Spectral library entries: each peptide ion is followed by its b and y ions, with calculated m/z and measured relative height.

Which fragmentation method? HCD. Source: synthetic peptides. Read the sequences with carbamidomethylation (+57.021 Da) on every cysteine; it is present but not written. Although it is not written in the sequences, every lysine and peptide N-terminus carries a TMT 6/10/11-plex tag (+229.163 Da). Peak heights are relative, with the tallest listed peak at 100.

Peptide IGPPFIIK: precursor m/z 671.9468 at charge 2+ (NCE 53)
343.254 100 b1
376.276 94 y1
400.276 100 b2
489.360 49 y2
497.328 18 b3
602.444 19 y3
741.450 10 b5
749.512 7 y4
846.565 9 y5
854.534 1 b6
943.618 2 y6

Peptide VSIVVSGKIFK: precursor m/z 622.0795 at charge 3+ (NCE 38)
329.239 82 b1
376.276 78 y1
416.271 39 b2
497.347 13 y4^2
523.344 57 y2
525.857 16 y5^2
529.355 44 b3
569.373 35 y6^2
614.905 49 b8^2
618.908 47 y7^2
628.423 56 b4
636.428 27 y3
668.442 62 y8^2
671.447 19 b9^2
724.984 23 y9^2
727.492 25 b5
744.981 19 b10^2
768.500 100 y10^2
814.524 10 b6
1050.708 8 y5
1137.740 15 y6
1236.808 10 y7

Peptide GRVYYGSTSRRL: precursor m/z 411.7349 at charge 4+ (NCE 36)
132.102 7 y1
222.150 53 b2^2
222.656 18 y3^2
266.172 9 y4^2
271.684 11 b3^2
287.192 7 b1
288.203 18 y2
353.216 58 b4^2
388.722 76 y7^2
401.216 31 y10^3
434.748 29 b5^2
452.912 18 b10^3
453.249 11 y11^3
463.258 91 b6^2
470.254 100 y8^2
506.774 47 b7^2
551.786 51 y9^2
601.320 27 y10^2

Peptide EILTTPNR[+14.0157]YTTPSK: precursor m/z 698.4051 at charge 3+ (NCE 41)
280.684 5 y3^2
359.213 100 b1
376.276 53 y1
463.308 11 y2
472.297 64 b2
560.361 60 y3
584.848 3 b8^2
585.381 24 b3
653.869 5 y9^2
661.408 13 y4
686.429 20 b4
754.917 4 y11^2
762.456 17 y5
787.476 16 b5
811.459 11 y12^2
868.001 12 y13^2
925.519 12 y6
998.572 4 b7

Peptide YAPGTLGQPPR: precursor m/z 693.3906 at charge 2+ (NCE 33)
175.119 10 y1
272.172 4 y2
369.224 29 y3
393.234 75 b1
461.759 3 y9^2
464.271 91 b2
497.283 3 y4
554.305 11 y5
618.345 4 b4
667.389 4 y6
719.393 15 b5
768.436 3 y7
825.458 8 y8
832.477 8 b6
889.498 10 b7
922.510 100 y9
993.548 49 y10
1017.557 34 b8
1114.609 2 b9